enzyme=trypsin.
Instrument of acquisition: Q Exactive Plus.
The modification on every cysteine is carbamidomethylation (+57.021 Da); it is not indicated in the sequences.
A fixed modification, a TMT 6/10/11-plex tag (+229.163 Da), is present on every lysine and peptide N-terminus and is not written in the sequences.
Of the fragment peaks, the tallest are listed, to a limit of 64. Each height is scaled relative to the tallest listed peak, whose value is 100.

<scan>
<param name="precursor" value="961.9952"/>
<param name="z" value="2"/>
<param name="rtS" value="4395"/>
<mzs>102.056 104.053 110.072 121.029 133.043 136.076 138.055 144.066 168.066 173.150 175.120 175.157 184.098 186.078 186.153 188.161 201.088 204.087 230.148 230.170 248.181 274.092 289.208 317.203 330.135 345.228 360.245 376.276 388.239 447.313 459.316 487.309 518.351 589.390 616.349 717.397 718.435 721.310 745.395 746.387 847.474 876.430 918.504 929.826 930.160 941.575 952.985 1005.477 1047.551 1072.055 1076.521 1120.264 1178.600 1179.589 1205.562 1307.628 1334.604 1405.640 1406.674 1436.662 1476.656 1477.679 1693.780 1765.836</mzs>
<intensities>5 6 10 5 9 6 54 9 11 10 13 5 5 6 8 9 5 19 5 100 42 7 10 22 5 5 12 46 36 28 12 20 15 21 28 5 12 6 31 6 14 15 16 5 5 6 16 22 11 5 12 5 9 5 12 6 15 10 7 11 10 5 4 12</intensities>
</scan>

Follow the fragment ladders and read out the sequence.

The precursor sits at m/z 961.9952 with charge 2+, so the neutral mass is 1921.976 Da.

y series, read from the C-terminus, beginning at water plus a proton (19.018):
y1 376.276: +357.258 = K(+229.16)
y2 447.313: +71.037 = A
y3 518.351: +71.038 = A
y4 589.390: +71.039 = A
y5 718.435: +129.045 = E
y6 847.474: +129.039 = E
y7 918.504: +71.030 = A
y8 1047.551: +129.047 = E
y9 1178.600: +131.049 = M
y10 1307.628: +129.028 = E
y11 1436.662: +129.034 = E
Whole peptide (MH+) minus the last y ion: 486.32 = perhaps R + T, after taking off the terminal +229.16 (order unknown)

b ions in order from the N-terminus, measured from a proton (1.007):
b1 317.203: +316.196 = S with the terminal +229.16
b2 388.239: +71.036 = A
b3 487.309: +99.070 = V
b4 616.349: +129.040 = E
b5 745.395: +129.046 = E
b6 876.430: +131.035 = M
b7 1005.477: +129.047 = E
b8 1076.521: +71.044 = A
b9 1205.562: +129.041 = E
b10 1334.604: +129.042 = E
b11 1405.640: +71.036 = A
What is left from the last b ion to MH+ less water: 499.33 = a gap, not read here

This spectrum was matched to SAVEEMEAEEAAAK, which has a computed mass of 1921.971 Da.

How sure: firm
Ions assigned: 102.056 imm. E, 104.053 imm. M, 201.088 internal EA, 230.170 tag ion, 289.208 a1, 317.203 b1, 360.245 a2, 376.276 y1, 388.239 b2, 447.313 y2, 459.316 a3, 487.309 b3, 518.351 y3, 589.390 y4, 616.349 b4, 717.397 a5, 718.435 y5, 745.395 b5, 847.474 y6, 876.430 b6, 918.504 y7, 952.985 precursor-H2O²⁺, 1005.477 b7, 1047.551 y8, 1076.521 b8, 1178.600 y9, 1205.562 b9, 1307.628 y10, 1334.604 b10, 1405.640 b11, 1436.662 y11, 1476.656 b12